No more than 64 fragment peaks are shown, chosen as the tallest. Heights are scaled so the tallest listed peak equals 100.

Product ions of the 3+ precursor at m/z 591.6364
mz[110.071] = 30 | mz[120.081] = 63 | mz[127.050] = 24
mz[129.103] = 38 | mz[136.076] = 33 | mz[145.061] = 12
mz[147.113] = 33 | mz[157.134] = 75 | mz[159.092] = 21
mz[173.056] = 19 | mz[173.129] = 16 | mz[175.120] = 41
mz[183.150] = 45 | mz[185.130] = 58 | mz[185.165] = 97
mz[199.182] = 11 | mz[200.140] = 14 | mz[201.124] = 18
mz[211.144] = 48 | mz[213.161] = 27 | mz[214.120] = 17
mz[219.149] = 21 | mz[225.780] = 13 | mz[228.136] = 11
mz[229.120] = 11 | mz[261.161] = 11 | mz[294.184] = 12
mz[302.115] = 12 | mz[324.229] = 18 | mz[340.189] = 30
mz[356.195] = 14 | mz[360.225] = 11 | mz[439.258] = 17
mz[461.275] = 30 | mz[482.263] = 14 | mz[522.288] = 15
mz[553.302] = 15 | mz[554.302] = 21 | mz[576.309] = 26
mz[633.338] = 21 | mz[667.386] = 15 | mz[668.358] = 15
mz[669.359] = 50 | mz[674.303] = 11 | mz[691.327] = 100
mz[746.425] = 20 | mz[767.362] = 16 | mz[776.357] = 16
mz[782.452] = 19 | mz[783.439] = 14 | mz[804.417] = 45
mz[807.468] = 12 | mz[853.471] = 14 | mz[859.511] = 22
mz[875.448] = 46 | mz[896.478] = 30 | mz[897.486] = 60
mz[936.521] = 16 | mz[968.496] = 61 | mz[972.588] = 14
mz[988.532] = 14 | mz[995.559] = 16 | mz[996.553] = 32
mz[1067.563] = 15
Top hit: GDSSPLEVIAIN[Deamidated]DTGGVK
Probability correct: 98%
Modified residues: deamidation on N12; Elemental formula: C75H125N19O30; Monoisotopic mass: 1771.8840 Da; Precursor error: +1.9 ppm; Matched intensity: 25%; Backbone bonds with an ion: 8 of 17; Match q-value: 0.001
Matched peaks: 147.11 [y1] | 360.23 [y4] | 461.28 [y5] | 691.33 [y7] | 804.42 [y8] | 875.45 [y9] | 988.53 [y10] | 173.06 [b2] | 129.10 [y1-18] | 674.30 [y7-17] | 767.36 [b8-18] | 145.06 [a2] | 214.12 [internal GGV] | 340.19 [internal PLE] | 439.26 [internal PLEV]

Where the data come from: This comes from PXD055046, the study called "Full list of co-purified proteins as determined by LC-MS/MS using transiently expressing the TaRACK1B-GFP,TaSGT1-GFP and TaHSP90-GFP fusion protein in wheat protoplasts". organism=Triticum aestivum. Experimental condition: material: protoplasts; genotype: transient expression of TaSGT1-GFP; treatment: bait TaSGT1-GFP; time: 16 h after transfection; extract: immunoprecipitation eluate. Protease used: trypsin. Fragmentation = HCD.